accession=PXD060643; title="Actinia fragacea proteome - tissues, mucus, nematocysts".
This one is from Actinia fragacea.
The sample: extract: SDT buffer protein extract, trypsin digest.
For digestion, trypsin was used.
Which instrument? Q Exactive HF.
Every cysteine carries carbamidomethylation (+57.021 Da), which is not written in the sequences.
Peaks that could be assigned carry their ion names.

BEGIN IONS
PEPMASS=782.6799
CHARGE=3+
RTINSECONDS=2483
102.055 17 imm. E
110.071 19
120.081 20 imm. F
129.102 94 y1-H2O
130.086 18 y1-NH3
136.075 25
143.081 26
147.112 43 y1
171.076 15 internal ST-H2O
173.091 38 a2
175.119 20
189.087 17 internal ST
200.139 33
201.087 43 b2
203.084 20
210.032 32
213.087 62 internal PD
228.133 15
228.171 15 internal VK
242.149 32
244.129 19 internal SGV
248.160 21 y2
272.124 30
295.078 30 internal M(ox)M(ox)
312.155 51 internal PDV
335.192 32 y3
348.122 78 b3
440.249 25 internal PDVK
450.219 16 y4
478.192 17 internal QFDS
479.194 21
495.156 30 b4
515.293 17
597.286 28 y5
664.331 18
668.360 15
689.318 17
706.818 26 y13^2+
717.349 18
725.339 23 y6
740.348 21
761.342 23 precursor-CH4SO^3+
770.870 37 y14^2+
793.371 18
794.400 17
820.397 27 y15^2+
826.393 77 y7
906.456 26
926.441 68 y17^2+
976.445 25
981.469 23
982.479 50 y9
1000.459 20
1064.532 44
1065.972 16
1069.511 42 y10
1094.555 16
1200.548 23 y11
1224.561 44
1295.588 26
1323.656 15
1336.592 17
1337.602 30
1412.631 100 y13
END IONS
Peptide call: AEM(ox)M(ox)PDVKPDMSGVTQFDSTK
Certainty: firm, 99%
Modified residues: oxidation on M3 and oxidation on M4
Formula: C97H156N24O37S3
Theoretical neutral mass: 2345.0225 Da
Explained intensity: 63%
Bond coverage: 16 of 20
From protein: Microtubule-associated protein futsch-like (LOC116298974, A0A6P8ICI1)
Residues the ladder does not order: A1-E2, P5-D6, P9-D10, G13-V14